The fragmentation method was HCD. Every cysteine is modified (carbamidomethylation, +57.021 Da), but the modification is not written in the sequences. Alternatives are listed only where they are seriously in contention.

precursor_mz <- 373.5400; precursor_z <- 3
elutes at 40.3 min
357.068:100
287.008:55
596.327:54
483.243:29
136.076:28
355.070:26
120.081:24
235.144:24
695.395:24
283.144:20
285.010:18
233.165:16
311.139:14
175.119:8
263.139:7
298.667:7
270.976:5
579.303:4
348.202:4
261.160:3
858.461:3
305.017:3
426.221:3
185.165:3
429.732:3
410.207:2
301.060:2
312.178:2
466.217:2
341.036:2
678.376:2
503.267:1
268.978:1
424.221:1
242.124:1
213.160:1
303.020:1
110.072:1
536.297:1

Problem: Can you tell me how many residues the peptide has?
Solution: 9 residues long.

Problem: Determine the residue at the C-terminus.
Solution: It is arginine (R).

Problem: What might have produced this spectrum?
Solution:
1) IFYVLGNHR: fairly confident

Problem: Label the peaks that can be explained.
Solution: imm. H at 110.072; imm. F at 120.081; imm. Y at 136.076; y1 at 175.119; int VL-CO at 185.165; int VL at 213.160; a2 at 233.165; int YV-CO at 235.144; y4(2+) at 242.124; b2 at 261.160; int YV at 263.139; int FY-CO at 283.144; y5(2+) at 298.667; int FY at 311.139; y2 at 312.178; y6(2+) at 348.202; int FYV at 410.207; b3 at 424.221; y3 at 426.221; y7(2+) at 429.732; y4-NH3 at 466.217; y4 at 483.243; y8(2+) at 503.267; y5-NH3 at 579.303; y5 at 596.327; y6 at 695.395; y7 at 858.461

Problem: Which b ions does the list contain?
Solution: b2 and b3.